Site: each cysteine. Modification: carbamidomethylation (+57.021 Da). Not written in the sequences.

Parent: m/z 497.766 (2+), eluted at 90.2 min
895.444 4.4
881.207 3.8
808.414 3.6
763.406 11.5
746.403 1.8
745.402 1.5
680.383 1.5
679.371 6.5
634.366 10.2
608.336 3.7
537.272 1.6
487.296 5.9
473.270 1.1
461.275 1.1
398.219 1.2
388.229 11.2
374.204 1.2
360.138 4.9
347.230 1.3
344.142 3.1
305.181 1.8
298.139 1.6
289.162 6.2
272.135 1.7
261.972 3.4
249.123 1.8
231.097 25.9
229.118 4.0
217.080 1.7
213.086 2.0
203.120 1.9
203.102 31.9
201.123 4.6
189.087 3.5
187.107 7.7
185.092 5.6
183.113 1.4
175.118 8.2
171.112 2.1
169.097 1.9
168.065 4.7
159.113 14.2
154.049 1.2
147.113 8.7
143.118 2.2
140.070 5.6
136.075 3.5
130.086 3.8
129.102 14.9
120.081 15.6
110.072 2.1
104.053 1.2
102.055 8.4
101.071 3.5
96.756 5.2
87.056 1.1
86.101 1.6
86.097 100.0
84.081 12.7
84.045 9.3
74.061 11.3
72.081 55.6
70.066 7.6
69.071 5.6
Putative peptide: VSEAFNSIK, 0.99
Modifications: none
Formula: C44H71N11O15
Theoretical neutral mass: 993.5131 Da
Bonds covered: 7 of 8
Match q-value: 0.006
Source protein: alanine transaminase (TRIADDRAFT_50189, B3RVC4)
Position in protein: 365-373
Ions assigned:
895.444 4.4 <y(8)+>
881.207 3.8 <?>
808.414 3.6 <y(7)+>
763.406 11.5 <?>
746.403 1.8 <?>
745.402 1.5 <?>
680.383 1.5 <?>
679.371 6.5 <y(6)+>
634.366 10.2 <?>
608.336 3.7 <y(5)+>
537.272 1.6 <?>
487.296 5.9 <?>
473.270 1.1 <?>
461.275 1.1 <y(4)+>
398.219 1.2 <?>
388.229 11.2 <?>
374.204 1.2 <?>
360.138 4.9 <?>
347.230 1.3 <y(3)+>
344.142 3.1 <?>
305.181 1.8 <?>
298.139 1.6 <b(3)-H2O+>
289.162 6.2 <?>
272.135 1.7 <?>
261.972 3.4 <?>
249.123 1.8 <?>
231.097 25.9 <?>
229.118 4.0 <?>
217.080 1.7 <internal SE>
213.086 2.0 <?>
203.120 1.9 <?>
203.102 31.9 <?>
201.123 4.6 <internal SI>
189.087 3.5 <internal SE-CO>
187.107 7.7 <b(2)+>
185.092 5.6 <?>
183.113 1.4 <internal SI-H2O>
175.118 8.2 <?>
171.112 2.1 <?>
169.097 1.9 <b(2)-H2O+>
168.065 4.7 <?>
159.113 14.2 <a(2)+>
154.049 1.2 <?>
147.113 8.7 <y(1)+>
143.118 2.2 <?>
140.070 5.6 <?>
136.075 3.5 <?>
130.086 3.8 <y(1)-NH3+>
129.102 14.9 <y(1)-H2O+>
120.081 15.6 <Imm-F>
110.072 2.1 <?>
104.053 1.2 <?>
102.055 8.4 <Imm-E>
101.071 3.5 <?>
96.756 5.2 <?>
87.056 1.1 <Imm-N>
86.101 1.6 <?>
86.097 100.0 <Imm-L/I>
84.081 12.7 <Imm-K-NH3>
84.045 9.3 <Imm-E-H2O>
74.061 11.3 <?>
72.081 55.6 <Imm-V>
70.066 7.6 <?>
69.071 5.6 <?>
Likely interfering peptide: TEEFVVNR/2 at m/z 497.25, with 175.118 -> y(1)+, 231.097 -> b(2)+, 289.162 -> y(2)+, 360.138 -> b(3)+, 388.229 -> y(3)+, 487.296 -> y(4)+, 634.366 -> y(5)+, 763.406 -> y(6)+

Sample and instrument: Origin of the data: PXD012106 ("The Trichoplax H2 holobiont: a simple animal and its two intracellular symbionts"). The analysed material came from Trichoplax sp. H2. Recorded for this sample: material: whole animals. Digestion was done with trypsin. Mass spectrometer: Q Exactive. Fragmentation method: HCD.